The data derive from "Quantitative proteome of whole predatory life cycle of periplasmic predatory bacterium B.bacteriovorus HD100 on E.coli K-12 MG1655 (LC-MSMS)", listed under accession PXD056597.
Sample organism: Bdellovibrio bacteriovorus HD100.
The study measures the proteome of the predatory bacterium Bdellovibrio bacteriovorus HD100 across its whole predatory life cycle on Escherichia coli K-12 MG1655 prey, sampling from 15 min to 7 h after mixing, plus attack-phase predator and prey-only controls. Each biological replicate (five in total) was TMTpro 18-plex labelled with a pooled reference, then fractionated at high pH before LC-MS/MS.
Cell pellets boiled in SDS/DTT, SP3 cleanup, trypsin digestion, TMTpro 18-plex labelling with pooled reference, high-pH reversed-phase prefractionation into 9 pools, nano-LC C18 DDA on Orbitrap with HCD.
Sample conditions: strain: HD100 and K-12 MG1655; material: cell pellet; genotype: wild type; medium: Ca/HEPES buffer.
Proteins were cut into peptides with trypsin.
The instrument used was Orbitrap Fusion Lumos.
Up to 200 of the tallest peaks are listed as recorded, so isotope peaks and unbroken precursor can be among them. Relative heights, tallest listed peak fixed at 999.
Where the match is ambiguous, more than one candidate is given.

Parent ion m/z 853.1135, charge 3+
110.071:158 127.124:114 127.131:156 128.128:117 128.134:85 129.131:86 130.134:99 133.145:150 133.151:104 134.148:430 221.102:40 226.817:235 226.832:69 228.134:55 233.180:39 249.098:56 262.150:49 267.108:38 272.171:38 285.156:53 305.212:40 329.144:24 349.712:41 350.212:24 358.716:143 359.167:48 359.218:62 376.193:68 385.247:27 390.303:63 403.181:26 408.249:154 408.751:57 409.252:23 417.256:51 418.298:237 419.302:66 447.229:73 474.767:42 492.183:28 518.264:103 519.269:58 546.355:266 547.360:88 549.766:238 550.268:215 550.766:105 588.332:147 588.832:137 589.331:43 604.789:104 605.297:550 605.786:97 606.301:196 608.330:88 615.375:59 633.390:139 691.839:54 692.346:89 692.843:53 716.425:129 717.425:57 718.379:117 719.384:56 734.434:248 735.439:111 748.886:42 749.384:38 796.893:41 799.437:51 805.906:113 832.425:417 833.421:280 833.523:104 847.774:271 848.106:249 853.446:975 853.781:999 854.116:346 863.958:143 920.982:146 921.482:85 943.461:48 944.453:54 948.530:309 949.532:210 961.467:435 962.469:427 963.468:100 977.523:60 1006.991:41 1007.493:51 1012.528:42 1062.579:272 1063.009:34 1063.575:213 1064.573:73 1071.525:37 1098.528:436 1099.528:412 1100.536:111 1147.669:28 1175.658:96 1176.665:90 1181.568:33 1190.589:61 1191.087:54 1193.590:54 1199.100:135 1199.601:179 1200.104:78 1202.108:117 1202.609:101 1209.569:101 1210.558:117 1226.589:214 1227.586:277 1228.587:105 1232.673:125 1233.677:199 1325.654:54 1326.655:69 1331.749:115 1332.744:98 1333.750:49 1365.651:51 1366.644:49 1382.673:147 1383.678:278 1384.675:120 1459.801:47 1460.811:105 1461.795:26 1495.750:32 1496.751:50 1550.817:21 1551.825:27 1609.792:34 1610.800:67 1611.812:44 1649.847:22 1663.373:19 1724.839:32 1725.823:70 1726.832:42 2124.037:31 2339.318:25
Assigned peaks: 110.071 Imm-H | 127.124 reporter ion | 127.131 reporter ion | 128.128 reporter ion | 128.134 reporter ion | 129.131 reporter ion | 130.134 reporter ion | 133.145 reporter ion | 133.151 reporter ion | 134.148 reporter ion | 228.134 int NL | 249.098 int HE-H2O | 262.150 y2 | 267.108 int HE | 285.156 int NLG | 305.212 tag ion | 329.144 int VDN | 359.167 y3-NH3 | 376.193 y3 | 390.303 a1 | 403.181 int STVD | 418.298 b1 | 419.302 b1 M+1 | 447.229 y4 | 518.264 y5 | 519.269 y5 M+1 | 546.355 b2 | 547.360 b2 M+1 | 549.766 y10++ | 550.268 y10++ M+1 | 550.766 y10++ M+2 | 604.789 y11-H2O++ | 605.297 y6 | 606.301 y6 M+1 | 615.375 b3-H2O | 633.390 b3 | 691.839 y13++ | 692.346 y13++ M+1 | 692.843 y13++ M+2 | 716.425 b4-H2O | 717.425 b4-H2O M+1 | 718.379 y7 | 719.384 y7 M+1 | 734.434 b4 | 735.439 b4 M+1 | 796.893 y15-NH3++ | 832.425 y8 | 833.421 y8 M+1 | 943.461 y9-H2O | 948.530 b6 | 949.532 b6 M+1 | 961.467 y9 | 962.469 y9 M+1 | 963.468 y9 M+2 | 1062.579 b7 | 1063.575 b7 M+1 | 1064.573 b7 M+2 | 1098.528 y10 | 1099.528 y10 M+1 | 1100.536 y10 M+2 | 1175.658 b8 | 1176.665 b8 M+1 | 1209.569 y11-NH3 | 1226.589 y11 | 1227.586 y11 M+1 | 1228.587 y11 M+2 | 1232.673 b9 | 1325.654 y12 | 1326.655 y12 M+1 | 1331.749 b10 | 1332.744 b10 M+1 | 1333.750 b10 M+2 | 1365.651 y13-NH3 | 1366.644 y13-NH3 M+1 | 1382.673 y13 | 1459.801 b11 | 1495.750 y14 | 1496.751 y14 M+1 | 1609.792 y15 | 1724.839 y16
Possible identities: {"[+304.2071]-LQSTVDNLGVQHENISAANSR": "99%"}
Modified residues: a TMTpro tag on the N-terminus; Chemical formula: C100[13C]7H178N32[15N]2O38; Theoretical neutral mass: 2556.3217 Da; Matched intensity: 60%; Measured neutral mass: 2556.319 Da; Residues whose order the peaks leave open: S20-R21